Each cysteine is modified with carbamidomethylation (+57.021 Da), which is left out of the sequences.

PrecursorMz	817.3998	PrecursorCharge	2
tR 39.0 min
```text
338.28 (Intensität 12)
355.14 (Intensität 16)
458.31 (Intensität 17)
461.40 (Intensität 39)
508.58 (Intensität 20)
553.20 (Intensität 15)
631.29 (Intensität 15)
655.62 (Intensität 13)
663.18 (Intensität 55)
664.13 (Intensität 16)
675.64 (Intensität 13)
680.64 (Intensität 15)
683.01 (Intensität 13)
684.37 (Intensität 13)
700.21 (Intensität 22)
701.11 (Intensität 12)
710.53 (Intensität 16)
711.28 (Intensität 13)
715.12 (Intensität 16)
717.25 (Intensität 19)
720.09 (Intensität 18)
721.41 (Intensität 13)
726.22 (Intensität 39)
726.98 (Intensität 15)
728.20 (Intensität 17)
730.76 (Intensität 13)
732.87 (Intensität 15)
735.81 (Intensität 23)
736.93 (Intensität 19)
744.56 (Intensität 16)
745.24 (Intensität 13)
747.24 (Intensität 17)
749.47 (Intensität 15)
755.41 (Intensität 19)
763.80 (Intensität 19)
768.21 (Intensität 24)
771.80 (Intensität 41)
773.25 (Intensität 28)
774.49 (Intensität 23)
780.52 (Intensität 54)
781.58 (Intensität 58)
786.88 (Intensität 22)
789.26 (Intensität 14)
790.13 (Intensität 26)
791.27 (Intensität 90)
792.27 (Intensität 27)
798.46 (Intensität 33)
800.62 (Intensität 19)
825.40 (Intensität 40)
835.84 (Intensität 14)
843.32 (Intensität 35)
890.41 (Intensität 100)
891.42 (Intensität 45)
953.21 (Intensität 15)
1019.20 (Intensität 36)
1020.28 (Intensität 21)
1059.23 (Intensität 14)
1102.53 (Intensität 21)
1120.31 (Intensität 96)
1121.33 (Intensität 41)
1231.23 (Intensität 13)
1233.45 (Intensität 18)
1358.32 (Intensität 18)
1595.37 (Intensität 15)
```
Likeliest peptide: LTGELTEVQSDGQTR - near certain
Calculated mass: 1632.7955 Da | Backbone bonds with an ion: 8 of 14 | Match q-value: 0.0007 | Protein: Methyl-accepting chemotaxis protein McpG (mcpG, Q88N45) | Residues: 222-236 | Taxon: Pseudomonas putida | Neutral mass: 1632.785 Da | Order not shown by the fragments: L1-T2, G3-E4, S10-D11, G12-R15
Peak assignments: 890.41 [y8], 1120.31 [y10], 791.27 [y7], 663.18 [y6], 891.42 [y8 iso1], 1121.33 [y10 iso1], 825.40 [b8-H2O], 461.40 [y4], 726.22 [b7-H2O], 1019.20 [y9], 843.32 [b8], 773.25 [y7-H2O], 792.27 [y7 iso1], 1020.28 [y9 iso1], 1233.45 [y11], 664.13 [y6 iso1], 710.53 [y13(2+)]

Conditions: The biological source of the sample is Pseudomonas putida KT2440. Sample conditions: strain: KT2440; material: PHA granules; medium: M63 nitrogen-limited minimal medium with 15 mM sodium octanoate; time: 24 hours; extract: glycerol gradient granule isolation. Proteins were digested with trypsin. Run on LTQ Orbitrap Velos, fragmented with CID. MS2 resolution: low (0.5 m/z tolerance).